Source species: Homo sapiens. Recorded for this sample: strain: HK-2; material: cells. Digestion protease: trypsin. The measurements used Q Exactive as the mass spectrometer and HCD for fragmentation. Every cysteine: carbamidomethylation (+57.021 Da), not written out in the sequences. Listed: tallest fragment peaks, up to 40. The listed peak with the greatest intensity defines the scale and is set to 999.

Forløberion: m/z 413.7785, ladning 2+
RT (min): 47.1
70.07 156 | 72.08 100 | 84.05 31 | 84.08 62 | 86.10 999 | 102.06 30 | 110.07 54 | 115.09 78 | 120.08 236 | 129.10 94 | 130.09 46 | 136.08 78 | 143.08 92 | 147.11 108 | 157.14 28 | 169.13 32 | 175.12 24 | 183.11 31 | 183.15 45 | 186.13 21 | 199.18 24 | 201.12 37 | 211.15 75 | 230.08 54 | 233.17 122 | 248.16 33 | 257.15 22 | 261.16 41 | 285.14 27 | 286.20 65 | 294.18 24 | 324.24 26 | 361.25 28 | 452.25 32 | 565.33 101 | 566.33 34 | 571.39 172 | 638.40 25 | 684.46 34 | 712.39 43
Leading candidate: AALPLLTK
Probability: 0.99
Close rivals: nothing close
Mods: none
Calculated mass: 825.5324 Da
Mass error: +12.2 ppm
Source protein: Myb-binding protein 1A (MYBBP1A, Q9BQG0)
Location: 311-318
Protein's organism: Homo sapiens
Stretches of unproven order: P4-L5
Peak labels:
y(1) +K	147.11
y(2) +T	248.16
y(3) +L	361.25
y(5) +PL	571.39
y(5)²⁺	286.20
b(2) +AA	143.08
y(1)-H2O	129.10
y(1)-NH3	130.09
a(2)	115.09
imm P	70.07
imm K-NH3	84.08
imm L/I	86.10